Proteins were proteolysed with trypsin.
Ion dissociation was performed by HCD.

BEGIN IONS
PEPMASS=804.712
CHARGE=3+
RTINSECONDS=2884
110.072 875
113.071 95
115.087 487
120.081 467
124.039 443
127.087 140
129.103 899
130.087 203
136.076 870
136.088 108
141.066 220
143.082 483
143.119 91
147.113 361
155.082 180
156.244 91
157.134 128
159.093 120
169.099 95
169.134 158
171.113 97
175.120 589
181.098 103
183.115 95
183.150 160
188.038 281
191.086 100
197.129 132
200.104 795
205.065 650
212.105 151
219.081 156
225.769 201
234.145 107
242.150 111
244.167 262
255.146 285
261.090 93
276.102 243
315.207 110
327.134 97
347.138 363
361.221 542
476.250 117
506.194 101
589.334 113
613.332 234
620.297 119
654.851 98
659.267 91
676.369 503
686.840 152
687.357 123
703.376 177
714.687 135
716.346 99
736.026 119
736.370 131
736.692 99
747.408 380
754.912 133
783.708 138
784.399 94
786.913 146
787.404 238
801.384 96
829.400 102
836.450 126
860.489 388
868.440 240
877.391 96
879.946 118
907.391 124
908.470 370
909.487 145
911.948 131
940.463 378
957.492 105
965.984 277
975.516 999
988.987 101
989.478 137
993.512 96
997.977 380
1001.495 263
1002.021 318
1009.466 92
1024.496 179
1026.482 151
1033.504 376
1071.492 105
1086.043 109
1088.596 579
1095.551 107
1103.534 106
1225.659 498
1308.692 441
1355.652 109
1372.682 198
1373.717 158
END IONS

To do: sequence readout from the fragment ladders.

Neutral precursor mass: 2411.114 Da, from m/z 804.712 at charge 3+.

y ladder (C-terminus first), start = water + proton (19.018):
y1 175.120: +156.102 = R
y3 361.221: +186.101 = tentatively S + V, order unknown
y4 476.250: +115.029 = D
y5 589.334: +113.084 = L/I
y6 676.369: +87.035 = S
y7 747.408: +71.039 = A
y8 860.489: +113.081 = L/I
y9 975.516: +115.027 = D
y10 1088.596: +113.080 = L/I
y11 1225.659: +137.063 = H
y12 1372.682: +147.023 = M(+15.99)
Between the last y ion and the whole peptide (MH+): 1039.44 = an unread stretch

Starting from a proton (1.007), the b series reads from the N-terminus:
b2 143.082: +142.075 = perhaps A + A
b3 200.104: +57.022 = G
b4 347.138: +147.034 = M(+15.99)

Across the two ladders, b 347.138 to the complement of y 1372.682: 693.31 = an unread stretch

Reading, N- to C-terminus: [142.075 Da]GM(ox)[693.31 Da]M(ox)HLDLASLD[186.101 Da]R (unresolved stretches are given as masses). Each L may be isoleucine.

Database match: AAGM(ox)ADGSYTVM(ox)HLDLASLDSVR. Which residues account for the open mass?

AA accounts for the 142.075 gap (calc. 142.074).
ADGSYTV accounts for the 693.31 gap (calc. 693.297).
SV accounts for the 186.101 gap (calc. 186.100).
Peptide mass: 2411.110 Da (calculated).

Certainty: firm
Peaks accounted for:
Imm-H	110.072
a2	115.087
Imm-Y	136.076
b2	143.082
y1	175.120
internal M(ox)A-CO	191.086
b3	200.104
internal GM(ox)	205.065
internal M(ox)A	219.081
internal AGM(ox)	276.102
b4	347.138
y3	361.221
y4	476.250
y5	589.334
y11++	613.332
y12-CH4SO++	654.851
y6	676.369
y12++	686.840
y13++	736.370
y7	747.408
y14-CH4SO++	754.912
y14++	786.913
y8	860.489
y15++	868.440
y17-CH4SO++	908.470
y16++	911.948
y17++	940.463
y9-H2O	957.492
y18-CH4SO++	965.984
y9	975.516
y18-H2O++	988.987
y18-NH3++	989.478
y18++	997.977
y19-CH4SO++	1001.495
y19-H2O++	1024.496
y19++	1033.504
y10	1088.596
y11	1225.659
y12-CH4SO	1308.692
y12-NH3	1355.652
y12	1372.682